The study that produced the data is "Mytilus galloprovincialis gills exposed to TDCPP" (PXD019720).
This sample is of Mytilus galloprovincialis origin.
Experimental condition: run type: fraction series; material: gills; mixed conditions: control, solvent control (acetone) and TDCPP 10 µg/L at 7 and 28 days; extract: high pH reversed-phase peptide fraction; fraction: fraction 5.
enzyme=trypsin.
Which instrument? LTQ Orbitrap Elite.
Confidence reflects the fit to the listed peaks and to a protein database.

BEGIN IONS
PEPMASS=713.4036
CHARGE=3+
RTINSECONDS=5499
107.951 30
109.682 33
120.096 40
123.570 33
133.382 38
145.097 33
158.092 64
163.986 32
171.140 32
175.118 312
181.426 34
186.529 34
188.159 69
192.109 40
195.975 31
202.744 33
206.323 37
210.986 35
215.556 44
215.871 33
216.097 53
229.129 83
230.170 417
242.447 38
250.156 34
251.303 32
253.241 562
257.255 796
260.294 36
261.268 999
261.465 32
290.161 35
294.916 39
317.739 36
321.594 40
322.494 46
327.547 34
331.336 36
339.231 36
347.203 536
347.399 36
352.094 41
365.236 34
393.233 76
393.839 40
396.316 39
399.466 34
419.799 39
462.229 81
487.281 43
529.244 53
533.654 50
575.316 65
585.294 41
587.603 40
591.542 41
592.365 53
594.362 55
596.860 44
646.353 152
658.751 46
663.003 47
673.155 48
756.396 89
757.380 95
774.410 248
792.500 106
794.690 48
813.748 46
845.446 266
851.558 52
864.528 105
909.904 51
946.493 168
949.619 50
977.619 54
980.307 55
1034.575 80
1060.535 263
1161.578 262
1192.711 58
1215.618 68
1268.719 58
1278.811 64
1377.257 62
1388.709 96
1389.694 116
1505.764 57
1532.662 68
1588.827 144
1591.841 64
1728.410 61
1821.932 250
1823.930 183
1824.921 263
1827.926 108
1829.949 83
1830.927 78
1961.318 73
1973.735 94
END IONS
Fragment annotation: y1+ at 175.118, y3+ at 347.203, y4+ at 462.229, y5+ at 575.316, y6+ at 646.353, y7+ at 774.410, y8+ at 845.446, y9+ at 946.493, y10+ at 1060.535, y11+ at 1161.578, y14+ at 1388.709, b1+ at 393.233, b4+ at 864.528, b5+ at 977.619, b7+ at 1192.711, b7++ at 596.860, y1-NH3+ at 158.092, y2-NH3+ at 229.129, y7-H2O+ at 756.396, y7-NH3+ at 757.380, a1+ at 365.236, a5+ at 949.619, whole tag at 230.170
Likeliest peptide: (tmt)-YK(tmt)GGITNTAQAIDTAR (firm)
Modified residues: a TMT 6/10/11-plex tag on the N-terminus and a TMT 6/10/11-plex tag on K2
Molecular formula: C87[13C]8H158N24[15N]2O29
Error: -0.3 ppm
Share of listed intensity explained: 35%
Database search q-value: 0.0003
Protein's organism: Mytilus galloprovincialis